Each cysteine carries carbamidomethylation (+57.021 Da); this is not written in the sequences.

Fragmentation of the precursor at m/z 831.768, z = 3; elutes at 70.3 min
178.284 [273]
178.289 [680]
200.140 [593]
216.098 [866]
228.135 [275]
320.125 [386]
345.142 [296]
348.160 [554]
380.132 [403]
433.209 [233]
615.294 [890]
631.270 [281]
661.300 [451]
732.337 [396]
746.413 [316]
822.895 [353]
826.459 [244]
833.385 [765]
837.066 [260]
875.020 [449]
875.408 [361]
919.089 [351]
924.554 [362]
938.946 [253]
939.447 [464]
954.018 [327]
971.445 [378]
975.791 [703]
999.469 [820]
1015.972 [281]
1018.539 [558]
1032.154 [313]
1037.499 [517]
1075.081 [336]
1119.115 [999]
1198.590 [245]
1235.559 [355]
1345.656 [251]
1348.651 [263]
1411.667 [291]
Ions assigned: {"631.270": "y5", "971.445": "y8 +PKD", "954.018": "y16 2+", "1018.539": "y17 2+ +E", "1075.081": "y18 2+ +L", "345.142": "b3 +SEQ", "939.447": "b8-NH3"}
Possible identities:
- SEQLEQQLQVLLLPKDPDDER | fairly high
Theoretical neutral mass: 2492.2758 Da
Explained intensity: 15%
Bond coverage: 5 of 20
Protein match: Peptide chain release factor 1 (prfA, P0A7I2)
Protein's organism: Escherichia coli
Measured neutral mass: 2492.282 Da

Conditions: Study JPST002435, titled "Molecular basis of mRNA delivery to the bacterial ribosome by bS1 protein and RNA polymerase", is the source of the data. The sample was obtained from Escherichia coli. The enzyme used for digestion was trypsin. Instrument used: Orbitrap Fusion Lumos. Fragmentation used: HCD.